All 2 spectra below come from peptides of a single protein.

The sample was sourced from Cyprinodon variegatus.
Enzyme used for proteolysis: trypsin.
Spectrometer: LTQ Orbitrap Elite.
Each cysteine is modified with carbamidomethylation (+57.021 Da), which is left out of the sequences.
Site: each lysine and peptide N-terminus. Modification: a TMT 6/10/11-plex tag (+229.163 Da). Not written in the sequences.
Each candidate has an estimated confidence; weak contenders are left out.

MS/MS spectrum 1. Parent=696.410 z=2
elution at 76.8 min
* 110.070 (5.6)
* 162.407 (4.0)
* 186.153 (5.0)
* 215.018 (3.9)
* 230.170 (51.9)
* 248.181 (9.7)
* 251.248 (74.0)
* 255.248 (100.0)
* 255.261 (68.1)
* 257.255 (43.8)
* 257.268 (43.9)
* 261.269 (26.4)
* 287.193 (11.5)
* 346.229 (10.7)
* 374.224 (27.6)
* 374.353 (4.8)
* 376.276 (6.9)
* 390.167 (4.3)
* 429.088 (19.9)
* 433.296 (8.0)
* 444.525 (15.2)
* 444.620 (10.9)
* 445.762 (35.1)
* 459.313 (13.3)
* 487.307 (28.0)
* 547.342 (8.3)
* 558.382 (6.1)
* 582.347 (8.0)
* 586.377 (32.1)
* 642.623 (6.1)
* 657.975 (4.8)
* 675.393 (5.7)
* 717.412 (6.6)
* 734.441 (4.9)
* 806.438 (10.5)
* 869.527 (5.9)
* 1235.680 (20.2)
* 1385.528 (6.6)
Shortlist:
- GSIVMQNGK	0.99
Assignments:
376.276: y1
433.296: y2
547.342: y3
675.393: y4
806.438: y5
287.193: b1
374.224: b2
487.307: b3
586.377: b4
717.412: b5
346.229: a2
459.313: a3
558.382: a4
230.170: tag ion

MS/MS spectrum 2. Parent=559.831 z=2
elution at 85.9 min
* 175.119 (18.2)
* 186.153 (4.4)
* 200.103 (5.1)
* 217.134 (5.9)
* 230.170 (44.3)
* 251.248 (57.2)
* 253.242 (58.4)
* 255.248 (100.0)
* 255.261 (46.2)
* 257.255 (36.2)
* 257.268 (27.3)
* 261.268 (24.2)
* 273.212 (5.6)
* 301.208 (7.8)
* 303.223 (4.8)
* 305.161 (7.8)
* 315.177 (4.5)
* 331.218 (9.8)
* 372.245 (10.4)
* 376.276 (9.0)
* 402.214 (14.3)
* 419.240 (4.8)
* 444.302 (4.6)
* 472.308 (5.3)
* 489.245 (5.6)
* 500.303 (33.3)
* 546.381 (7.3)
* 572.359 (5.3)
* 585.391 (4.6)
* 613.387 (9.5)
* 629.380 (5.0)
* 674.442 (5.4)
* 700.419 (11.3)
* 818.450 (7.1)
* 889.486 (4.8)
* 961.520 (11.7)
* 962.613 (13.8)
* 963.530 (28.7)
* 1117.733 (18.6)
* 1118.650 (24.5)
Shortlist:
- AAQISPFR	0.99
Assignments:
175.119: y1
419.240: y3
818.450: y7
301.208: b1
372.245: b2
500.303: b3
613.387: b4
700.419: b5
305.161: y2-17
402.214: y3-17
489.245: y4-17
273.212: a1
472.308: a3
585.391: a4
1118.650: parent
230.170: tag ion

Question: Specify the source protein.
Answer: NAD(P) transhydrogenase, mitochondrial (A0A3Q2D1J0).

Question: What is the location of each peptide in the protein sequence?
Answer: GSIVMQNGK (426-434), AAQISPFR (464-471).

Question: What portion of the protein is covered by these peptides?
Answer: 17 of 1087 amino acid residues (2%).